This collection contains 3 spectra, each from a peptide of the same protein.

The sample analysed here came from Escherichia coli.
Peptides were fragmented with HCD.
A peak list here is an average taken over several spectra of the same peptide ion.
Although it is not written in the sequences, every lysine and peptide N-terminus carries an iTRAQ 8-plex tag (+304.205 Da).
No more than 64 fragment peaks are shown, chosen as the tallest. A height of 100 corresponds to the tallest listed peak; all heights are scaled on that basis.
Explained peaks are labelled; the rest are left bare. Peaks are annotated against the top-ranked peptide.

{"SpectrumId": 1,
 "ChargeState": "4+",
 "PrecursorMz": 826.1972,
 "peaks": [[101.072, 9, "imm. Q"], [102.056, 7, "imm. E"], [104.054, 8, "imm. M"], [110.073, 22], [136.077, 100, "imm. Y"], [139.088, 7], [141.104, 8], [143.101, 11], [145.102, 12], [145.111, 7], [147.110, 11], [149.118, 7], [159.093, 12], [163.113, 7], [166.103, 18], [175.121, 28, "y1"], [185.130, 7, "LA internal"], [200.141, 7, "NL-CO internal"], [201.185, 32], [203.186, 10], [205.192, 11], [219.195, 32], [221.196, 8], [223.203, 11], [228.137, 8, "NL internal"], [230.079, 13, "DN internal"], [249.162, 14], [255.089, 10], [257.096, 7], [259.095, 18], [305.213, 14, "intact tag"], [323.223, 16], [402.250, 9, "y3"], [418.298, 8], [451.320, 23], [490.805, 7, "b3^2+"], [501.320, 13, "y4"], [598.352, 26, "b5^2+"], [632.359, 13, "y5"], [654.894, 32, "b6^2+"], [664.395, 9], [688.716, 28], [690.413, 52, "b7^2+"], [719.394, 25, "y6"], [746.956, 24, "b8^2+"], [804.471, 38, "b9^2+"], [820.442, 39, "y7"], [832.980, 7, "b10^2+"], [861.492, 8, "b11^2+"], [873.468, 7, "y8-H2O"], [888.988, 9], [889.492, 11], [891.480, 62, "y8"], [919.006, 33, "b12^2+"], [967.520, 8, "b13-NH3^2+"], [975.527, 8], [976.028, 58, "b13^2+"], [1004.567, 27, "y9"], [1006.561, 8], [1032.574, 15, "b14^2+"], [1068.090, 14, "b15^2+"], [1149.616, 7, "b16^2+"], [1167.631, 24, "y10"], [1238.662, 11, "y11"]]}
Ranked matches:
1) KNESQLALDGGDNLAYIATSMVNLR (99%)

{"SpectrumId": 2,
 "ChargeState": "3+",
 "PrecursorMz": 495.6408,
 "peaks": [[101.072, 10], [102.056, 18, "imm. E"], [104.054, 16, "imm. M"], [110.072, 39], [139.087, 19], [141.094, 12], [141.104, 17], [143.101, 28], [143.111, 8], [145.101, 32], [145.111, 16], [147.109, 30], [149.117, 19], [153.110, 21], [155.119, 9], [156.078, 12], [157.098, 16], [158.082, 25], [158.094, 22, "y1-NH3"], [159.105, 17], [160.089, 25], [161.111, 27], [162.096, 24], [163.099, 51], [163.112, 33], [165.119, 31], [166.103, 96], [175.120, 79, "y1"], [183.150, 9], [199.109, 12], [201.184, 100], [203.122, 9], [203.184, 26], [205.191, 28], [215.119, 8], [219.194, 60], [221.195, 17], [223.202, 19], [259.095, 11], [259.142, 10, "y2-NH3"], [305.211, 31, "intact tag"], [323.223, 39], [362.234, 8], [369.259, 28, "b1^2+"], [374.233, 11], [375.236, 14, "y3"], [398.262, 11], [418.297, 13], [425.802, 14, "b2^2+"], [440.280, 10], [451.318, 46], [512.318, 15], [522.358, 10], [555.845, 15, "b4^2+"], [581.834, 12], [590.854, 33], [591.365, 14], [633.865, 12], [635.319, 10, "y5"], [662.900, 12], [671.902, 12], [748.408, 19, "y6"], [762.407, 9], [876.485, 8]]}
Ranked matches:
1) KLMEVTR (99%)

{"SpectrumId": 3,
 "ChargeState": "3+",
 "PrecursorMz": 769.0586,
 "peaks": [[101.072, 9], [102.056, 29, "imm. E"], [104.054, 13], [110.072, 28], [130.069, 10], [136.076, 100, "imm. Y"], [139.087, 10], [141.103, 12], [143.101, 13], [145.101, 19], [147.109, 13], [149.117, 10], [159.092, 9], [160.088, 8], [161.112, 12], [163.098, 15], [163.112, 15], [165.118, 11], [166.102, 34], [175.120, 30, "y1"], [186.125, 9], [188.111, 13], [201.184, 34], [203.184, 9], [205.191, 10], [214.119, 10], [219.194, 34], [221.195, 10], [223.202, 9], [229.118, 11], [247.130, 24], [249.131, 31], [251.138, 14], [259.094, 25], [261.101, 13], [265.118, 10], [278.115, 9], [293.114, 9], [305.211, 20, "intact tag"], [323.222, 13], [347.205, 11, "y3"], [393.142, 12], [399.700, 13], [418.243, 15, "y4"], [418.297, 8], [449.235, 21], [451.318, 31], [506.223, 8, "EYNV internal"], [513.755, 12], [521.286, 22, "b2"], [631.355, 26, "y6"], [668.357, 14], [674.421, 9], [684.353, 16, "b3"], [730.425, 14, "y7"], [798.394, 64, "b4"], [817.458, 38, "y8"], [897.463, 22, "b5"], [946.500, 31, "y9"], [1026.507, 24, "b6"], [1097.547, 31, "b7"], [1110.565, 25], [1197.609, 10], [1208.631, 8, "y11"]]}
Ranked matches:
1) SEYNVEAVYESVNVATAR (99%)

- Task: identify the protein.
  Peptide chain release factor RF3 (prfC, P0A7I4).

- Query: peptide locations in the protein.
  KLMEVTR (125-131), SEYNVEAVYESVNVATAR (455-472), KNESQLALDGGDNLAYIATSMVNLR (488-512).

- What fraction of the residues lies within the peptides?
  Together they cover 50 out of 529 residues (9%).